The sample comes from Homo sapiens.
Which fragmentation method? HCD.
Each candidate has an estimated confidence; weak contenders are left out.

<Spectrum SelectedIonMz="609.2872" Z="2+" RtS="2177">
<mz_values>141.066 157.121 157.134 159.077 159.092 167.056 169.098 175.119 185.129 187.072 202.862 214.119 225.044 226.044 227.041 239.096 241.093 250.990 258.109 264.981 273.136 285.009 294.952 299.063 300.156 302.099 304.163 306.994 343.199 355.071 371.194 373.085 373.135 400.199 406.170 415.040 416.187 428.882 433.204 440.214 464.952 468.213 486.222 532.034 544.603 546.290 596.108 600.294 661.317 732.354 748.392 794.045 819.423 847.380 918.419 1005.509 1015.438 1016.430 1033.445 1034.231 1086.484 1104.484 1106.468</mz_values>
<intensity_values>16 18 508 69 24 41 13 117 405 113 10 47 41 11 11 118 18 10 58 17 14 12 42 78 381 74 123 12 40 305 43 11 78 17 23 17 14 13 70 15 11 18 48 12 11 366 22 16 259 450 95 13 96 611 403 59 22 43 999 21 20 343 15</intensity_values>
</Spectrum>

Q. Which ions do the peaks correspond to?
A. 175.119 (y1), 304.163 (y2), 433.204 (y3), 546.290 (y4), 661.317 (y5), 732.354 (y6), 847.380 (y7), 918.419 (y8), 1033.445 (y9), 1104.484 (y10), 185.129 (b2), 300.156 (b3), 371.194 (b4), 486.222 (b5), 1015.438 (y9-H2O), 468.213 (b5-H2O), 157.134 (a2), 343.199 (a4), 159.077 (int. AD-CO), 187.072 (int. AD), 258.109 (int. ADA), 302.099 (int. DAD), 373.135 (int. ADAD)

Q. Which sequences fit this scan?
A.
#1 LADADADLEER	0.99

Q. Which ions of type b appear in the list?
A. b2, b3, b4 and b5.

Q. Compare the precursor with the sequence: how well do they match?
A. m/z calculated: 609.2859. Resulting error: +2.2 ppm.

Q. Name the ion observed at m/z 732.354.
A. The peak at m/z 732.354 is the ion y6, which here means the last 6 residues (ADLEER), charge 1+.